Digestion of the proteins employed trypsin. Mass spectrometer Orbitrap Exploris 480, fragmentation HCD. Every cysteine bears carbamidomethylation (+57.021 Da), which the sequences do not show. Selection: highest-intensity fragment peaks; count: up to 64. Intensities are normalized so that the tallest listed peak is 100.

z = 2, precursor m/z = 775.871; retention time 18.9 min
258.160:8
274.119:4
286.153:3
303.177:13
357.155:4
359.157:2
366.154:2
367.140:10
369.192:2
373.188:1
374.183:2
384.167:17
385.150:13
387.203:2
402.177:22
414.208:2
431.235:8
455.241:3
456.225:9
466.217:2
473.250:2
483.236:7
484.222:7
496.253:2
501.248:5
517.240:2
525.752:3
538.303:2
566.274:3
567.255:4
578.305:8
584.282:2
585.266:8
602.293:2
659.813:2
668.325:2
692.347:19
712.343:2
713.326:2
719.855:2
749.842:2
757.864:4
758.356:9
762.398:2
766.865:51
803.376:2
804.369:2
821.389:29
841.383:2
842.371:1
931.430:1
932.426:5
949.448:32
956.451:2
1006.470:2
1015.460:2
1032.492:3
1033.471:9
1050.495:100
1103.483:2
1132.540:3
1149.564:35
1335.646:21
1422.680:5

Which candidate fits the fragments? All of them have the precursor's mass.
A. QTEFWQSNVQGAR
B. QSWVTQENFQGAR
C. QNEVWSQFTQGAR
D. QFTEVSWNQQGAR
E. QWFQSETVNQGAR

Best fit: B
The counts of b and y ions that match are 4 for A, 15 for B, 3 for C, 3 for D and 4 for E.

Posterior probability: 99%
Fragment matches:
* 303.177 = y3
* 431.235 = y4
* 578.305 = y5
* 692.347 = y6
* 821.389 = y7
* 949.448 = y8
* 1050.495 = y9
* 525.752 = y9^2+
* 1149.564 = y10
* 1335.646 = y11
* 668.325 = y11^2+
* 1422.680 = y12
* 402.177 = b3
* 501.248 = b4
* 602.293 = b5
* 286.153 = y3-NH3
* 414.208 = y4-NH3
* 803.376 = y7-H2O
* 804.369 = y7-NH3
* 931.430 = y8-H2O
* 932.426 = y8-NH3
* 1032.492 = y9-H2O
* 1033.471 = y9-NH3
* 517.240 = y9-NH3^2+
* 1132.540 = y10-NH3
* 659.813 = y11-NH3^2+
* 384.167 = b3-H2O
* 385.150 = b3-NH3
* 483.236 = b4-H2O
* 484.222 = b4-NH3
* 584.282 = b5-H2O
* 585.266 = b5-NH3
* 712.343 = b6-H2O
* 713.326 = b6-NH3
* 841.383 = b7-H2O
* 842.371 = b7-NH3
* 1103.483 = b9-NH3
* 374.183 = a3
* 473.250 = a4
* 766.865 = parent-H2O^2+
* 274.119 = int(SW)
* 359.157 = int(TQE)
* 369.192 = int(WVT-H2O)
* 373.188 = int(SWV)
* 387.203 = int(WVT)